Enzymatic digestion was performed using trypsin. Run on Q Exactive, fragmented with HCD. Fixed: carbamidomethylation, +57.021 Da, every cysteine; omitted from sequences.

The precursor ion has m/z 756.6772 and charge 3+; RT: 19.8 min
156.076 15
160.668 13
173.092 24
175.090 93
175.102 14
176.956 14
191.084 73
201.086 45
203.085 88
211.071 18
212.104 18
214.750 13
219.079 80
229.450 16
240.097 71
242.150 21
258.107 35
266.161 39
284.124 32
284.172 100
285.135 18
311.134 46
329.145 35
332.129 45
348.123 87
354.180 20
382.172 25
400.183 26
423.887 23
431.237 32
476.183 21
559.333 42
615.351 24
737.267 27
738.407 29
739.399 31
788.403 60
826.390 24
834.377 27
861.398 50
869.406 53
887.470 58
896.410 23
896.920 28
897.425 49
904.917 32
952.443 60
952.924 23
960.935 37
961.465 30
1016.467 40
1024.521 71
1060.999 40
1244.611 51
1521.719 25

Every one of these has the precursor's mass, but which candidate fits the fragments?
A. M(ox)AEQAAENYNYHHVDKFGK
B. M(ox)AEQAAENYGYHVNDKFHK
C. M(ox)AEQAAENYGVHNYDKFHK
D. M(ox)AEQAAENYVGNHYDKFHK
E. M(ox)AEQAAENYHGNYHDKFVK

It is B, M(ox)AEQAAENYGYHVNDKFHK.

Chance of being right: 99%
Peaks accounted for:
| m/z | ion |
|---|---|
| 284.172 | y2 |
| 348.123 | b3 |
| 219.079 | b2 |
| 191.084 | a2 |
| 1024.521 | y8 |
| 240.097 | internal EQ-H2O |
| 788.403 | y6 |
| 952.443 | y16-NH3++ |
| 887.470 | y7 |
| 1244.611 | y10 |
| 861.398 | y14++ |
| 897.425 | y15++ isotope |
| 311.134 | internal AEQ-H2O |
| 201.086 | internal AE |
| 559.333 | y4 |
| 1016.467 | y17-H2O++ |
| 1060.999 | y18++ |
| 266.161 | y2-H2O |
| 960.935 | y16++ |
| 258.107 | internal EQ |
| 329.145 | internal AEQ |
| 284.124 | b3-CH4SO |
| 431.237 | y3 |
| 896.920 | y15++ |
| 400.183 | internal AEQA |
| 1521.719 | y12 |
| 173.092 | internal AE-CO |
| 476.183 | b4 |
| 285.135 | internal FH |